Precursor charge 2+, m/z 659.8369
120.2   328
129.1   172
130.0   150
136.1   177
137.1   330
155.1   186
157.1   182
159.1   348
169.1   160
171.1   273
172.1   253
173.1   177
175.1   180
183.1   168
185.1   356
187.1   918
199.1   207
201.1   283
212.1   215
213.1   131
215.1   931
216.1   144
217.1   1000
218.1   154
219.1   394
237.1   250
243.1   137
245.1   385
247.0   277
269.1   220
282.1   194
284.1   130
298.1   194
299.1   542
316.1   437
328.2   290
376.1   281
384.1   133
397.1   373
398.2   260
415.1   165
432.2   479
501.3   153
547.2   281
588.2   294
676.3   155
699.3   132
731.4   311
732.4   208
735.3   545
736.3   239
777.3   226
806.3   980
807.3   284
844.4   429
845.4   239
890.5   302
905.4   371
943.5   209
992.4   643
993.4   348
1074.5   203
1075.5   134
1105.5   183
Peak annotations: y1 185.1, y2 299.1, y5 676.3, y7 890.5, y9 1074.5, b2 245.1, b3 316.1, y2-NH3 282.1, b3-H2O 298.1, a2 217.1, imm Y 136.1, y9 isotope 1075.5
Peptide call: PM(ox)ALTIDYVNR(+10)
Confidence in the match: 85%
Other candidates: DMEVLSQEIVR, probability 5%
More than one sequence is compatible with the scan.
Formula: C51[13C]6H93N11[15N]4O18S
Error: -2.6 ppm
Intensity explained: 21%

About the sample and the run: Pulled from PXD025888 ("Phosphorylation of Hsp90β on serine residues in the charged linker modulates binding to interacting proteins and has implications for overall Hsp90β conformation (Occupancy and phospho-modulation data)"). Organism: Homo sapiens. Instrument | Orbitrap Fusion. Low-resolution MS/MS; allow 0.5 m/z on fragment masses.